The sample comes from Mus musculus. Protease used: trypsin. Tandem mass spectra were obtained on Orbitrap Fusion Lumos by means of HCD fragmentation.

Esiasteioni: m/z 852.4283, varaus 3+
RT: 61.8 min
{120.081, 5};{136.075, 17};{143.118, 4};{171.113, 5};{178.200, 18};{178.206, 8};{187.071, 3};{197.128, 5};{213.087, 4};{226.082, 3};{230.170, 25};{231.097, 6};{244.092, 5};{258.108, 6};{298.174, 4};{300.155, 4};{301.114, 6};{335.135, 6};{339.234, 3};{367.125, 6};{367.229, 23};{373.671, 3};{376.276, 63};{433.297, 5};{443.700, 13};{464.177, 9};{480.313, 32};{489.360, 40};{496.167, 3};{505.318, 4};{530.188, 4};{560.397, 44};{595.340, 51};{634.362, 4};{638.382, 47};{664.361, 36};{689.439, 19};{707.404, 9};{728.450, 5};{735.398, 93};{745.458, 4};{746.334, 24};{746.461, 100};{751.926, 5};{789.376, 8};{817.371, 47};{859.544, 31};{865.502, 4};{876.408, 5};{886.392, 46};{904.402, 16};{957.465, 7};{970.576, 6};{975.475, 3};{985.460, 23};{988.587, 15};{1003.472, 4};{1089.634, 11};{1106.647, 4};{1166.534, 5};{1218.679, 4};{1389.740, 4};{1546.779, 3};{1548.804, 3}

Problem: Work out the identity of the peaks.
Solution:
| m/z | ion |
|---|---|
| 376.276 | y1 +K[TMT6plex] |
| 489.360 | y2 +L |
| 560.397 | y3 +A |
| 689.439 | y4 +E |
| 746.461 | y5 +G |
| 859.544 | y6 +I |
| 988.587 | y7 +E |
| 1089.634 | y8 +T |
| 1218.679 | y9 +E |
| 1389.740 | y11 +GN |
| 367.229 | b1 +[TMT6plex]-H |
| 480.313 | b2 +I |
| 595.340 | b3 +D |
| 298.174 | b3^2+ |
| 746.334 | b4 +C[Trioxidation] |
| 373.671 | b4^2+ |
| 817.371 | b5 +A |
| 904.402 | b6 +S |
| 1003.472 | b7 +V |
| 1166.534 | b8 +Y |
| 728.450 | y5-H2O |
| 970.576 | y7-H2O |
| 886.392 | b6-H2O |
| 443.700 | b6-H2O^2+ |
| 985.460 | b7-H2O |
| 339.234 | a1 |
| 789.376 | a5 |
| 876.408 | a6 |
| 975.475 | a7 |
| 143.118 | int. IG-CO |
| 171.113 | int. IG |
| 187.071 | int. GE |
| 213.087 | int. ET-H2O |
| 226.082 | int. NE-H2O |
| 231.097 | int. ET |
| 244.092 | int. NE |
| 258.108 | int. GEA |
| 300.155 | int. EIG |
| 301.114 | int. GNE |
| 335.135 | int. YGN |
| 464.177 | int. YGNE |
| 136.075 | imm. Y |
| 230.170 | intact tag |

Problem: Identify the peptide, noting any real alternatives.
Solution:
- [TMT6plex]-HIDC[Trioxidation]ASVYGNETEIGEALK[TMT6plex] 0.90

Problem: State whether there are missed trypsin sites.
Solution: It has none.

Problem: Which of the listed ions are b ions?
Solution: b1, b2, b3, b4, b5, b6, b7 and b8.

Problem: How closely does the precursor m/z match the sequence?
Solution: m/z (calc) = 852.4282; error = +0.2 ppm.